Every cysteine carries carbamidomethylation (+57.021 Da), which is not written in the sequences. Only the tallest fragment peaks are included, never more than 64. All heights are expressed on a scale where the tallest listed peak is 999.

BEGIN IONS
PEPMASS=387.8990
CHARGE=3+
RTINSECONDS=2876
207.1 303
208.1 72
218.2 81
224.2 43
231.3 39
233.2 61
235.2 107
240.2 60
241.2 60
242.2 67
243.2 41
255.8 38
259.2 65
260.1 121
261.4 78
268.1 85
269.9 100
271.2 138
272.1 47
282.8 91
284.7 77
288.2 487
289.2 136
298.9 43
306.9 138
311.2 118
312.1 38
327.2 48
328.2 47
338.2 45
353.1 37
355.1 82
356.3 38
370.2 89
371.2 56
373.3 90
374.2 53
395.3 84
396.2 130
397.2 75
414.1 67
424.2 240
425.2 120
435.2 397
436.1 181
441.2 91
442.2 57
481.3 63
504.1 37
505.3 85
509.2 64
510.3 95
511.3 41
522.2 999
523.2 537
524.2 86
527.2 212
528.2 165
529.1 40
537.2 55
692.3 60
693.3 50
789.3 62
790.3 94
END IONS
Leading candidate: MKLPGISFLR, 99%
Mods: none
Monoisotopic mass: 1160.6740 Da
Mass error: +1.0 ppm
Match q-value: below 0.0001
Order not shown by the fragments: M1-K2, L9-R10
Annotation: y3^2 218.2 | b2 260.1 | y2 288.2 | b3-H2O or b7-H2O^2 355.1 | b3 373.3 | y7^2 395.3 | y3 435.2 | b5-H2O 509.2 | b5-NH3 510.3 | b5-NH3 M+1 511.3 | y4 522.2 | b5 527.2 | y6 692.3

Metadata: Organism: Bacillus subtilis subsp. subtilis NCIB 3610 = ATCC 6051 = DSM 10. Recorded for this sample: strain: NCIB 3610; material: pellicle biofilm cells; time: 28 h. The protein sample was treated with trypsin for digestion. These are HCD spectra. Fragment masses are of low resolution, good to about 0.5 m/z.